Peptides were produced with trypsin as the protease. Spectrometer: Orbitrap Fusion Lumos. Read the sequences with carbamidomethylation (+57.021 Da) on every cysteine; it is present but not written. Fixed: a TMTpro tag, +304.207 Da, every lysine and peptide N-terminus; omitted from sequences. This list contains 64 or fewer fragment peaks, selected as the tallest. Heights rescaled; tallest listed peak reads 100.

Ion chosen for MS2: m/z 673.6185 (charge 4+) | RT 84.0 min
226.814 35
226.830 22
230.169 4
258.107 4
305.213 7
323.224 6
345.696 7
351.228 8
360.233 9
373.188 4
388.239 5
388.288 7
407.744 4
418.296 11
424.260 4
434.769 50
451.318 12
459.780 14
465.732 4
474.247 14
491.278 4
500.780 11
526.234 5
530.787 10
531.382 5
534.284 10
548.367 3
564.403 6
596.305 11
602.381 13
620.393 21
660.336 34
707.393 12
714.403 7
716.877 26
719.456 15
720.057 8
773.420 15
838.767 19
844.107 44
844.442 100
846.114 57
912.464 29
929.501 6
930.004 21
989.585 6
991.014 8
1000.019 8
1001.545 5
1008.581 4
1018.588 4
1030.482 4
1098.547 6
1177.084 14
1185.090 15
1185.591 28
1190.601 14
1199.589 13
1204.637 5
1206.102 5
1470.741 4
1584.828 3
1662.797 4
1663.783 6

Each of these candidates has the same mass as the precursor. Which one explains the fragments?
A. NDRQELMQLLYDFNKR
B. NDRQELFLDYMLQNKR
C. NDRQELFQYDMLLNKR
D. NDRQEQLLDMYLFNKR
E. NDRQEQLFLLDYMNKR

Candidate A.

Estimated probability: 0.99
Explained peaks: 305.213 = whole tag | 345.696 = b3++ | 373.188 = int(LMQ) | 434.769 = y4++ | 465.732 = b5-NH3++ | 474.247 = b5++ | 530.787 = b6++ | 534.284 = b2+ | 596.305 = b7++ | 660.336 = b8++ | 716.877 = b9++ | 720.057 = y14+++ | 773.420 = b10++ | 912.464 = b12++ | 1001.545 = y13++